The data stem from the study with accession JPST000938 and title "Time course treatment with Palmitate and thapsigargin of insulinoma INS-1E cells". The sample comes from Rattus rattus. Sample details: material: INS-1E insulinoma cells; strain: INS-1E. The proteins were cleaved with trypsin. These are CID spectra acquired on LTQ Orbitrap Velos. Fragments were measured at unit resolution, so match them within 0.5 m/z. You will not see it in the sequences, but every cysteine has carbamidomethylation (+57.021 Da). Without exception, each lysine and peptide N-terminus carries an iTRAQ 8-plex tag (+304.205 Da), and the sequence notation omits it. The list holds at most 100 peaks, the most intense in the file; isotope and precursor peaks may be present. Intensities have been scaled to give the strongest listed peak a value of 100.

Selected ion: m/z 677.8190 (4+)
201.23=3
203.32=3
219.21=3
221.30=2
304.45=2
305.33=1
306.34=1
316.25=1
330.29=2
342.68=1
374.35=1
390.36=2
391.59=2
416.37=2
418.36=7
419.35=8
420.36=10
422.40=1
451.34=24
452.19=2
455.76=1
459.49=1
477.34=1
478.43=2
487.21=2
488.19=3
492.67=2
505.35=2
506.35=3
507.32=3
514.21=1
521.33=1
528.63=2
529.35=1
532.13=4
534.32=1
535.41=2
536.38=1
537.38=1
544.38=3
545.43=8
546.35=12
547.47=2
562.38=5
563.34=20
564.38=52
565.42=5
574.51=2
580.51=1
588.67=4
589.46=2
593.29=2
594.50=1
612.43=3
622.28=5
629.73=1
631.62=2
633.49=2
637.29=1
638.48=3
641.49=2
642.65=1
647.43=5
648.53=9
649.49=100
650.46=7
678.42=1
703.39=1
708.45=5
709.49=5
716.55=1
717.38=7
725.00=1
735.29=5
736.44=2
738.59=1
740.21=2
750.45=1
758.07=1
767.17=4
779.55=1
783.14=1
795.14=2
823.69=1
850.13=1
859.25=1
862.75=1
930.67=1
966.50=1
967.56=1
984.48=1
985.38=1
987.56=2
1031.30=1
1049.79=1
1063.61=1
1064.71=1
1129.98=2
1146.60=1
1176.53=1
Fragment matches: 390.36 a1, 418.36 b1, 451.34 y3, 452.19 y3 isotope, 574.51 y9 2+, 622.28 y5, 648.53 b3, 709.49 y6, 767.17 y13 2+, 987.56 y17 2+
Interpretation: LTESPCALVASQYGW[+31.9898]SGNM[+15.9949]ER 85%
Elemental formula: C107[13C]7H178N31[15N]O40S2 | Calculated mass: 2707.2525 Da | Precursor mass error: -2.1 ppm | Matched intensity: 15% | Bonds covered: 8 of 20 | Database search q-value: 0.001 | Observed mass: 2707.247 Da